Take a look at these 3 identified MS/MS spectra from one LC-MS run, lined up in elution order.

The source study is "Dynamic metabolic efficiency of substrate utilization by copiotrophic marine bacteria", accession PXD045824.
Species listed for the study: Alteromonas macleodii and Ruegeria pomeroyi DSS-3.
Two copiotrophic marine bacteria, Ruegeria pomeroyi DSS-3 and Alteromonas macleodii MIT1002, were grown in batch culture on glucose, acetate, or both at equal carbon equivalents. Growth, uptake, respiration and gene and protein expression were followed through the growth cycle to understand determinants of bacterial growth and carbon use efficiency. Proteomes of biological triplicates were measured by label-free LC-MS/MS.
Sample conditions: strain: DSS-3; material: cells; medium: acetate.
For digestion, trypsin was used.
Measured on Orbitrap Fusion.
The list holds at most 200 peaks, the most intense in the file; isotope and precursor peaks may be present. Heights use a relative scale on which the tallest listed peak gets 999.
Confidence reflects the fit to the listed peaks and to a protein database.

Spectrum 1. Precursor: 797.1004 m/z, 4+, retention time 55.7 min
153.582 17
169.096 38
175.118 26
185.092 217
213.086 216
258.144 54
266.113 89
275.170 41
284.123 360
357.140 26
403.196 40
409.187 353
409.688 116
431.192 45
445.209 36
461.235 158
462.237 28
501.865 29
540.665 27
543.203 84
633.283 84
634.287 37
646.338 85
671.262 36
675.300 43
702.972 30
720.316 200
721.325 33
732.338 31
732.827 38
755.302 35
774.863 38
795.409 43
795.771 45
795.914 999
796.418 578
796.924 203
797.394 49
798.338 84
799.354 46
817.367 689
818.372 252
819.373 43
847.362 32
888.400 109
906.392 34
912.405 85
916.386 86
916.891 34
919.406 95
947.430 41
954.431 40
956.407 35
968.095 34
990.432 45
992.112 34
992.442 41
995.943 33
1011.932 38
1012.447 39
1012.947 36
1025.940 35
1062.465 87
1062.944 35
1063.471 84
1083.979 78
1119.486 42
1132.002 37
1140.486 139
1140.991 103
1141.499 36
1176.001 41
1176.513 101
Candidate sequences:
1. DPAFGENRPVTGAEHGEEETSSAPSGDGEQK	90%
Elemental formula: C130H197N39O55 | Theoretical neutral mass: 3184.3817 Da | Explained intensity: 55% | Bonds covered: 12 of 30 | Organism: Ruegeria pomeroyi | Precursor neutral mass: 3184.372 Da | Order not fixed by the main ion series: D1-P2, G5-E18, G26-D27, G28-E29, Q30-K31
Peak labels: 817.367: y8 | 284.123: b3 | 409.187: y8++ | 818.372: y8 isotope | 185.092: a2 | 213.086: b2 | 720.316: y7 | 461.235: y4 | 1140.486: b22-H2O++ | 409.688: y8++ isotope | 888.400: y9 | 1140.991: b22-H2O++ isotope | 1176.513: b23-NH3++ | 266.113: b3-H2O | 1062.465: y11 | 543.203: PSGDGE internal | 633.283: y6 | 1063.471: y11 isotope | 258.144: y2-NH3 | 799.354: y8-H2O | 431.192: b4 | 819.373: y8 2nd isotope | 1176.001: b23-H2O++ | 275.170: y2 | 947.430: b18++ | 403.196: a4 | 1011.932: b19++ | 169.096: PA internal | 634.287: y6 isotope | 1141.499: b22-H2O++ 2nd isotope | 968.095: y28+++ | 721.325: y7 isotope | 462.237: y4 isotope | 357.140: PSGD internal

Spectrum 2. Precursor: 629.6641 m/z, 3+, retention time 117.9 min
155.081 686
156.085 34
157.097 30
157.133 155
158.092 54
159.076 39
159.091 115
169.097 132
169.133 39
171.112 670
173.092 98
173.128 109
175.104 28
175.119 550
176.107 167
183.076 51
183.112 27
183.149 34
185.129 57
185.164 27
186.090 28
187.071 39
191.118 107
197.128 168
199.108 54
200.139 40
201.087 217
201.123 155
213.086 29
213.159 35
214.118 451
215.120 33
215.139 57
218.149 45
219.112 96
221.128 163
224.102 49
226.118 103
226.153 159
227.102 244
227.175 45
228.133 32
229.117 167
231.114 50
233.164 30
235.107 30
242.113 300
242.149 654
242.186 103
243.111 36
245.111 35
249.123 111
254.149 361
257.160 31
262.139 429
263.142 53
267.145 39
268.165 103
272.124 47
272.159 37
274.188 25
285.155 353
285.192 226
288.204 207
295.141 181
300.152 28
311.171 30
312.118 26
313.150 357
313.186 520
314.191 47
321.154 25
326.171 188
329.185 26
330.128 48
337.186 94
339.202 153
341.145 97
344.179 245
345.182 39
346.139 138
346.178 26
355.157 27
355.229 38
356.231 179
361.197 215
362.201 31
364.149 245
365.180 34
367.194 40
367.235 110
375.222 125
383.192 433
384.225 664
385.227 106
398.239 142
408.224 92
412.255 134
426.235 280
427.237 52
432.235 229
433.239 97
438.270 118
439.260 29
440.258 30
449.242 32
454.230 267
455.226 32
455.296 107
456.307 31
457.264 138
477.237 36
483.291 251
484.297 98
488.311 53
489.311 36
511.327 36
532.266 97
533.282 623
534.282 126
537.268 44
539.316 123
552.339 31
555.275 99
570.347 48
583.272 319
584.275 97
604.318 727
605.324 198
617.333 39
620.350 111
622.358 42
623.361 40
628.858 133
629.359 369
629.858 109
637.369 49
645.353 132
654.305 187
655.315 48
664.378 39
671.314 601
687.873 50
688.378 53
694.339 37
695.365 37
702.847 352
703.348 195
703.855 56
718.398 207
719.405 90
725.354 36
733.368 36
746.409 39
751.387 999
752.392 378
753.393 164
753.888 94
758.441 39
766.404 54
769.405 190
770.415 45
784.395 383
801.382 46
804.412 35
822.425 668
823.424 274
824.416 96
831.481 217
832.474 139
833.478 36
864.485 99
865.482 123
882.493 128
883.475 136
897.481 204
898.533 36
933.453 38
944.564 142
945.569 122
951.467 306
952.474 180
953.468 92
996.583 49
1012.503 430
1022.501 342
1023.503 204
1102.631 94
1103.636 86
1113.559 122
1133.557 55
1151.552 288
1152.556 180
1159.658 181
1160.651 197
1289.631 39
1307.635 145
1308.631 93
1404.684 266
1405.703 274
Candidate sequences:
1. AVAAAVPGVEAEAFATAWR	99%
Elemental formula: C86H131N23O25 | Theoretical neutral mass: 1885.9686 Da | Explained intensity: 48% | Bonds covered: 17 of 18 | Organism: Ruegeria pomeroyi | Precursor neutral mass: 1885.970 Da | Order not fixed by the main ion series: A1-V2
Peak labels: 751.387: y6 | 604.318: y5 | 171.112: b2 | 822.425: y7 | 384.225: b5 | 242.149: b3 | 533.282: y4 | 175.119: y1 | 313.186: b4 | 214.118: AAA internal | 383.192: PGVE internal | 752.392: y6 isotope | 254.149: VPG internal | 702.847: y13++ | 1022.501: y9 | 583.272: PGVEAE internal | 951.467: y8 | 1151.552: y10 | 823.424: y7 isotope | 454.230: PGVEA internal | 1404.684: y13 | 483.291: b6 | 432.235: y3 | 285.192: a4 | 361.197: y2 | 1023.503: y9 isotope | 605.324: y5 isotope | 703.348: y13++ isotope | 1152.556: y10 isotope | 952.474: y8 isotope | 356.231: a5 | 753.393: y6 2nd isotope | 339.202: AAVP internal | 1307.635: y12 | 534.282: y4 isotope | 865.482: b10 | 159.091: Imm-W | 455.296: a6 | 385.227: b5 isotope | 268.165: AVP internal | 484.297: b6 isotope | 433.239: y3 isotope | 584.275: PGVEAE internal isotope | 1308.631: y12 isotope | 703.855: y13++ 2nd isotope | 158.092: y1-NH3 | 637.369: b8 | 330.128: EAE internal | 314.191: b4 isotope | 272.124: AEA internal | 367.194: y6-H2O++ | 1289.631: y12-H2O | 267.145: y4++ | 933.453: y8-H2O | 694.339: y13-NH3++ | 804.412: y7-H2O | 215.120: AAA internal isotope | 362.201: y2 isotope | 300.152: VEA internal | 312.118: EAE-H2O internal

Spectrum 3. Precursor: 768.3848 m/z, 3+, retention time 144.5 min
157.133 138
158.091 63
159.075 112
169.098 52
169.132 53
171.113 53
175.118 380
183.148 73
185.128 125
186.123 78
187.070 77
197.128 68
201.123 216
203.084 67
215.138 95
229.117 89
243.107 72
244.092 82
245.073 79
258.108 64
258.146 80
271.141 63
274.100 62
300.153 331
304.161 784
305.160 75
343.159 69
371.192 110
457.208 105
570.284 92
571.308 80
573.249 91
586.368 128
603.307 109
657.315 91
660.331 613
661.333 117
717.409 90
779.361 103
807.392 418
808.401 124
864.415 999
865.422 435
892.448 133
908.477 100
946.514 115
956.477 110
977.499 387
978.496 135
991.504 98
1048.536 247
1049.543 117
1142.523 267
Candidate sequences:
1. AAQDALSADLADLALGFGALDER	99%
Elemental formula: C99H159N27O36 | Theoretical neutral mass: 2302.1441 Da | Explained intensity: 80% | Bonds covered: 14 of 22 | Organism: Ruegeria pomeroyi | Precursor neutral mass: 2302.133 Da | Order not fixed by the main ion series: A1-Q3, D4-A5, A8-L10, A11-D12, A19-D21
Peak labels: 864.415: y8 | 304.161: y2 | 660.331: y6 | 865.422: y8 isotope | 807.392: y7 | 977.499: y9 | 175.118: y1 | 300.153: DAL internal | 1142.523: b12 | 1048.536: y10 | 201.123: LS internal | 157.133: AL-CO internal | 978.496: y9 isotope | 185.128: AL internal | 808.401: y7 isotope | 1049.543: y10 isotope | 661.333: y6 isotope | 159.075: SA internal | 371.192: ADLA internal | 956.477: b10 | 603.307: y5 | 457.208: b5 | 570.284: b6 | 657.315: b7 | 229.117: DL internal | 244.092: QD internal | 245.073: DE internal | 187.070: DA internal | 158.091: y1-NH3 | 271.141: b3 | 274.100: SAD internal | 171.113: LG internal